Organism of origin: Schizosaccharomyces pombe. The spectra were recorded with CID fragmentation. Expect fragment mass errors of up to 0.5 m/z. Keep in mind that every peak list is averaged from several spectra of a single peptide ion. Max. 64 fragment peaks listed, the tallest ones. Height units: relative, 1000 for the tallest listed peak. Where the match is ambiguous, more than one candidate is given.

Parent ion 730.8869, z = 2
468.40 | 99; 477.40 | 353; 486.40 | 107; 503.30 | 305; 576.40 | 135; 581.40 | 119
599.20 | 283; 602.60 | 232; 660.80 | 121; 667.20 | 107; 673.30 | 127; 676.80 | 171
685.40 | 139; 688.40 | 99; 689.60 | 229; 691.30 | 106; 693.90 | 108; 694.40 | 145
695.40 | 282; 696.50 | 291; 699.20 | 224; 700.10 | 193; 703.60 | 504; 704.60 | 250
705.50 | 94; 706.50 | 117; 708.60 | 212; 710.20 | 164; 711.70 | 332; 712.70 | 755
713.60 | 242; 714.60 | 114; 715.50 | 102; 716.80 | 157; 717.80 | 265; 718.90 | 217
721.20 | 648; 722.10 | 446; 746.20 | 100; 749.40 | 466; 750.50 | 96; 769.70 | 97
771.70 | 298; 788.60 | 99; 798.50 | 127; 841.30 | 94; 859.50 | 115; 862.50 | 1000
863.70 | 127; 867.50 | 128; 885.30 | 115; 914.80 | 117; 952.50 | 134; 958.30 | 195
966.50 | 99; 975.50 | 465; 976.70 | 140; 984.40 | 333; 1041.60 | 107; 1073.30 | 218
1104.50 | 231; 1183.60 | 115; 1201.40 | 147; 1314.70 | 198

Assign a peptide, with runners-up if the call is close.
LDGAEIIM(+15.99)VDQIK
Match confidence: 99%

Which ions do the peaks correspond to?
- b5 or y4-NH3, 486.40
- y4, 503.30
- b6-H2O, 581.40
- b6, 599.20
- b7-H2O, 694.40
- y6, 749.40
- y6 isotope, 750.50
- b8, 859.50
- y7, 862.50
- y8, 975.50
- y9, 1104.50
- b11-H2O, 1183.60
- b11, 1201.40
- b12, 1314.70

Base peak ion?
m/z 862.50 is due to y7, that is, the last 7 residues (IMVDQIK), charge 1+.

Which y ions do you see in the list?
y4, y6, y7, y8 and y9.